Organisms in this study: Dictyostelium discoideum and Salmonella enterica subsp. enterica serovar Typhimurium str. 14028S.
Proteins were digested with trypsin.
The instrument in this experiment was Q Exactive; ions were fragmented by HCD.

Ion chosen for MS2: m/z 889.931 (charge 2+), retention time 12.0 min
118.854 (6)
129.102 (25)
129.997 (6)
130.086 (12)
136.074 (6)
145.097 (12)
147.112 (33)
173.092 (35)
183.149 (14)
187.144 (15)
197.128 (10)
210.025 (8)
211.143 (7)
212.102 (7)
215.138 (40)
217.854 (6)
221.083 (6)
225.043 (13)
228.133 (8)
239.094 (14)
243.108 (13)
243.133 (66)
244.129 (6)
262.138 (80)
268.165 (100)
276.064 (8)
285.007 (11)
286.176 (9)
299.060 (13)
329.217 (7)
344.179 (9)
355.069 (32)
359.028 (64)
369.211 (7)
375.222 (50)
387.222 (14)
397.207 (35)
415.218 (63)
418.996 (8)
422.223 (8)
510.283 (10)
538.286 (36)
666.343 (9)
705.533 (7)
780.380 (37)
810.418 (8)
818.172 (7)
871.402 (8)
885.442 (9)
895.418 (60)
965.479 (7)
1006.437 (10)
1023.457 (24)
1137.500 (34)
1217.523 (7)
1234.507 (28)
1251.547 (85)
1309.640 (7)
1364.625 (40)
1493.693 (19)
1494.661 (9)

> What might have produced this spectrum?
1. ATIELNNQDNQYLDK - 99%

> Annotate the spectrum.
268.165 is b3-H2O+ | 1251.547 is y10+ | 262.138 is y2+ | 243.133 is int. IE | 415.218 is b4+ | 895.418 is y7+ | 375.222 is y3+ | 1364.625 is y11+ | 215.138 is int. TI | 780.380 is y6+ | 538.286 is y4+ | 397.207 is b4-H2O+ | 173.092 is b2+ | 1137.500 is y9+ | 147.112 is y1+ | 129.102 is y1-H2O+ | 1493.693 is y12+ | 187.144 is int. TI-CO | 387.222 is a4+ | 243.108 is int. NQ | 145.097 is a2+ | 130.086 is y1-NH3+ | 197.128 is int. TI-H2O | 1006.437 is y8-NH3+ | 510.283 is b5-H2O+ | 286.176 is b3+ | 344.179 is int. TIE | 666.343 is y5+ | 228.133 is int. LN | 244.129 is y2-H2O+ | 136.074 is Imm-Y